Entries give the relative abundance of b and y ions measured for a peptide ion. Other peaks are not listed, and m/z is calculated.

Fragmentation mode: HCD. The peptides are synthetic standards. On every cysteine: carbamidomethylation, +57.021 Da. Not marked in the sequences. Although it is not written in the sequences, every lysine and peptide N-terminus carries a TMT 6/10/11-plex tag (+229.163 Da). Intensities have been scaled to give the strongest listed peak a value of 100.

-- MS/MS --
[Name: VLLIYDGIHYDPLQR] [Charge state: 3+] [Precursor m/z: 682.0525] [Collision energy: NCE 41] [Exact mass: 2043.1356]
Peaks
175.119 16 y1
303.178 1 y2
329.239 15 b1
442.323 26 b2
464.735 6 y7²⁺
513.314 100 y4
555.407 48 b3
627.376 1 b9²⁺
628.341 6 y5
668.491 30 b4
766.422 3 b11²⁺
791.405 11 y6
831.554 5 b5
928.464 7 y7
946.581 13 b6
1003.603 18 b7
1098.569 2 y9
1116.687 4 b8

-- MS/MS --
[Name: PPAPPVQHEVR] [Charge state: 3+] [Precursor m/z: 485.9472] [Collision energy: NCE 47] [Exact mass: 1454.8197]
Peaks
175.119 21 y1
270.648 2 y4²⁺
274.187 20 y2
327.223 12 b1
403.230 6 y3
424.276 5 b2
432.738 1 y7²⁺
495.313 100 b3
540.289 9 y4
668.347 8 y5
767.416 4 y6
864.469 9 y7

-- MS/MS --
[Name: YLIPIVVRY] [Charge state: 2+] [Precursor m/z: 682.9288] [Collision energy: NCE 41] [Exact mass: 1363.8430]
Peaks
338.182 4 y2
393.234 44 b1
437.251 2 y3
506.318 65 b2
536.319 3 y4
592.392 5 b8²⁺
619.402 100 b3
716.454 5 b4
746.456 40 y6
829.539 33 b5
859.540 14 y7
928.607 9 b6
972.624 25 y8
1027.675 4 b7

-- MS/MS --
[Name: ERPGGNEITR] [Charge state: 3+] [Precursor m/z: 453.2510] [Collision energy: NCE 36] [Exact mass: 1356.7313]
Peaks
175.119 100 y1
258.161 17 b2²⁺
276.167 19 y2
359.213 12 b1
389.251 18 y3
420.730 27 b6²⁺
422.220 9 y8²⁺
485.251 89 b7²⁺
500.270 18 y9²⁺
518.293 16 y4
541.793 20 b8²⁺
592.317 14 b9²⁺
632.336 14 y5
689.358 11 y6
746.379 42 y7
840.453 8 b6
843.432 63 y8